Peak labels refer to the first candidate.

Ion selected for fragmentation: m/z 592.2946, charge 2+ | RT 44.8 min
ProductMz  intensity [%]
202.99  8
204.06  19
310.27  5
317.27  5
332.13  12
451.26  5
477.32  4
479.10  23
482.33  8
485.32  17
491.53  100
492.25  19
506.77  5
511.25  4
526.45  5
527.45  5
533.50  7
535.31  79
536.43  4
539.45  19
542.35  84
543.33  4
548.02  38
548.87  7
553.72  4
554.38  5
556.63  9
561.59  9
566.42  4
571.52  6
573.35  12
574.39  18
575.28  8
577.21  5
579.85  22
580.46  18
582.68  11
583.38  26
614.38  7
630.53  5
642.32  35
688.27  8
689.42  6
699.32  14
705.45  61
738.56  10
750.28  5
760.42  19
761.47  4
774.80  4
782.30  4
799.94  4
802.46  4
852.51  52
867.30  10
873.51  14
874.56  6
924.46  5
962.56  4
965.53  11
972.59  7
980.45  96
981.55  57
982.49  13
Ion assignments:
  204.06 y_2
  317.27 y_3
  485.32 y_5
  542.35 y_6
  705.45 y_7
  852.51 y_8
  981.55 y_9
  491.53 y_9++
  202.99 b_2
  332.13 b_3
  479.10 b_4
  642.32 b_5
  699.32 b_6
  867.30 b_8
  980.45 b_9
  962.56 b_9-H2O
  451.26 a_4
  583.38 p-H2O++
  543.33 y_6 iso1
  982.49 y_9 iso1
Suggested sequence: AMEFYGPAIGK
Estimated probability: 0.99
Formula: C55H82N12O15S; Share of listed intensity explained: 58%; Cleavages seen: 7 of 10; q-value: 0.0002; Stretches of unproven order: A1-M2, P7-A8, G10-K11

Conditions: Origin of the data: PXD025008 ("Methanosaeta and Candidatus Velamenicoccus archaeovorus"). Digestion protease: trypsin. Instrument used: LTQ Orbitrap Velos. Fragmentation used: CID. MS2 resolution: low (0.5 m/z tolerance).